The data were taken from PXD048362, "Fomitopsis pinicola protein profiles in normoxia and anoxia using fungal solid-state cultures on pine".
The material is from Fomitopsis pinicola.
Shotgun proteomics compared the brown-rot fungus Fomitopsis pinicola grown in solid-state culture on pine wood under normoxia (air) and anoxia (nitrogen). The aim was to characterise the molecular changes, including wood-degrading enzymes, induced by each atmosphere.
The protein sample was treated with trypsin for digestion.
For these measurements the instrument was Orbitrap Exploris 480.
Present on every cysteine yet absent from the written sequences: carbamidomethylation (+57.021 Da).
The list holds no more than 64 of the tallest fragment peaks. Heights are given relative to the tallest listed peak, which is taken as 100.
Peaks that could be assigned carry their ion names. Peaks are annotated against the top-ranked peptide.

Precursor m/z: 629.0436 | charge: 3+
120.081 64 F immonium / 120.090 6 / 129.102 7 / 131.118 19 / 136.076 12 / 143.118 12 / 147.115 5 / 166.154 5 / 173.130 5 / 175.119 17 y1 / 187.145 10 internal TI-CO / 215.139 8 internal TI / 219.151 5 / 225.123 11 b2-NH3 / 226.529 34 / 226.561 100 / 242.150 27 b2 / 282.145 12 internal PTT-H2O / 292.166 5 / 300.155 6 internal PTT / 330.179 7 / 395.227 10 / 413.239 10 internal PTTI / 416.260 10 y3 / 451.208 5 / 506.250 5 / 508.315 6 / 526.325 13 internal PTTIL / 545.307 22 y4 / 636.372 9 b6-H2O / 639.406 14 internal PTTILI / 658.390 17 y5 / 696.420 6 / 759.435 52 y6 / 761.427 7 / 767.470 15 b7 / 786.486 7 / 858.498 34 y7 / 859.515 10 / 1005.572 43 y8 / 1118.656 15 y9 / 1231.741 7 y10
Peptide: LQPTTILIFVTLEQLR
Estimated confidence: near certain
PTMs: none
Molecular formula: C88H149N21O24
Cleavages seen: 10 of 15
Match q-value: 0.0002
Source protein: Mitochondrial carrier (FOMPIDRAFT_1133094, S8DV41)
Protein positions: 281-296
Measured neutral mass: 1884.109 Da